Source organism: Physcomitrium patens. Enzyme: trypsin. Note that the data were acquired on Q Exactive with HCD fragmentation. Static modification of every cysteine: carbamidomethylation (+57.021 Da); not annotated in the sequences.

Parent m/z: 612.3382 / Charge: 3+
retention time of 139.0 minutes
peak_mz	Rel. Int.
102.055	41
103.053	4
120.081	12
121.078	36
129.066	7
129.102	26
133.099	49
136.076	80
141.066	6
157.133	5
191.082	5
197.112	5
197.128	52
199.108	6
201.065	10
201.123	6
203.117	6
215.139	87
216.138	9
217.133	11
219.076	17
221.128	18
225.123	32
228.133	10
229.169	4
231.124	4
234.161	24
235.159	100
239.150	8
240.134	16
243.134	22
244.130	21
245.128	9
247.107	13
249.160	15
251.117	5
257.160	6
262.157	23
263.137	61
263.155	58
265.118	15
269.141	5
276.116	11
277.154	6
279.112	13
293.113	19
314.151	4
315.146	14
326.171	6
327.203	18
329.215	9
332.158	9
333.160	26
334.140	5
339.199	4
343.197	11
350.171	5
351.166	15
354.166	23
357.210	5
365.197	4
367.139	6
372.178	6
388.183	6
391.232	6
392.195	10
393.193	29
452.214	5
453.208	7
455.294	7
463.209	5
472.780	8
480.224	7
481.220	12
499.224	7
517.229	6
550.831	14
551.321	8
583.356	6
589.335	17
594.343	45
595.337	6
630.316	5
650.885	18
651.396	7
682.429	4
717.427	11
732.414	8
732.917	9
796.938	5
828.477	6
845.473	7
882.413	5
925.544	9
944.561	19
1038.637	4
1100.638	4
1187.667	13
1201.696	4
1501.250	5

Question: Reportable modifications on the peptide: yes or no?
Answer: The answer is no.

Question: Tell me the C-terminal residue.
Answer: Phenylalanine (F)

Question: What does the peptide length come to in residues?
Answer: 16 residues long.

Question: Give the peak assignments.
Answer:
| m/z | ion |
|---|---|
| 263.137 | y(2) +PF |
| 391.232 | y(3) +K |
| 589.335 | y(5) +PT |
| 717.427 | y(6) +K |
| 845.473 | y(7) +Q |
| 944.561 | y(8) +V |
| 472.780 | y(8)^2 |
| 1100.638 | y(10) +GV |
| 550.831 | y(10)^2 |
| 1187.667 | y(11) +S |
| 594.343 | y(11)^2 |
| 650.885 | y(12)^2 +L |
| 732.414 | y(13)^2 +Y |
| 796.938 | y(14)^2 +E |
| 243.134 | b(2) +EL |
| 372.178 | b(3) +E |
| 245.128 | y(2)-H2O |
| 828.477 | y(7)-NH3 |
| 225.123 | b(2)-H2O |
| 354.166 | b(3)-H2O |
| 517.229 | b(4)-H2O |
| 630.316 | b(5)-H2O |
| 102.055 | a(1) |
| 215.139 | a(2) |
| 244.130 | int. SGV |
| 327.203 | int. VVQ |
| 343.197 | int. SGVV |
| 357.210 | int. LSGV |
| 455.294 | int. VVQK |
| 120.081 | immonium F |
| 136.076 | immonium Y |
| 732.917 | y(13)^2+i |

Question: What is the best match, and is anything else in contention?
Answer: ELEYLSGVVQKPTKPF
Conf.: very high
Other contenders: nothing close

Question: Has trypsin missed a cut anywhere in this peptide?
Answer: No, none.

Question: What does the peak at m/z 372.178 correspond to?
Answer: m/z 372.178 is assigned as b(3), that is, the first 3 residues (ELE), charge 1+.

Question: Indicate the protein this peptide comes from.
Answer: Phosphoglycerate kinase (LOC112290663, A0A7I4AIP7), residues 371 to 386 (other genes whose proteins hold it: 1).